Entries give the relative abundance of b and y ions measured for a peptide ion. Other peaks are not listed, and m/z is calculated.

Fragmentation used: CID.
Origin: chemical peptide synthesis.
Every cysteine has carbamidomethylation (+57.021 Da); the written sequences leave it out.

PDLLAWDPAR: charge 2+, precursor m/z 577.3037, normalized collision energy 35
175.119: 20 "y1"; 213.087: 210 "b2"; 326.171: 390 "b3"; 343.209: 590 "y3"; 439.255: 350 "b4"; 458.236: 360 "y4"; 471.264: 20 "y8++"; 510.292: 490 "b5"; 528.777: 10 "y9++"; 644.315: 960 "y5";
696.372: 280 "b6"; 715.352: 1000 "y6"; 811.398: 460 "b7"; 828.436: 340 "y7"; 941.520: 180 "y8"; 979.488: 30 "b9"; 1056.547: 30 "y9"

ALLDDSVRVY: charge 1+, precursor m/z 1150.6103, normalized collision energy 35
413.239: 10 "b4"; 437.251: 30 "y3"; 528.266: 10 "b5"; 536.319: 50 "y4"; 615.298: 20 "b6"; 623.351: 1000 "y5"; 714.367: 20 "b7"; 738.378: 910 "y6"; 853.405: 130 "y7"; 870.468: 540 "b8";
966.489: 30 "y8"; 969.536: 190 "b9"; 1079.573: 10 "y9"

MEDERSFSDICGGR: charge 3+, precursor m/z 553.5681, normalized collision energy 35
225.100: 20 "y4++"; 261.090: 110 "b2"; 281.642: 30 "y5++"; 289.162: 100 "y3"; 339.155: 10 "y6++"; 374.650: 10 "b6++"; 376.117: 40 "b3"; 382.671: 30 "y7++"; 448.184: 50 "b7++"; 449.193: 440 "y4";
491.700: 30 "b8++"; 505.160: 10 "b4"; 562.277: 90 "y5"; 577.772: 30 "y10++"; 605.756: 80 "b10++"; 642.294: 140 "y11++"; 661.261: 20 "b5"; 677.304: 110 "y6"; 685.771: 70 "b11++"; 699.807: 1000 "y12++";
714.282: 20 "b12++"; 748.293: 20 "b6"; 764.336: 750 "y7"; 895.361: 40 "b7"; 982.393: 20 "b8"; 1097.420: 70 "b9"; 1210.505: 20 "b10"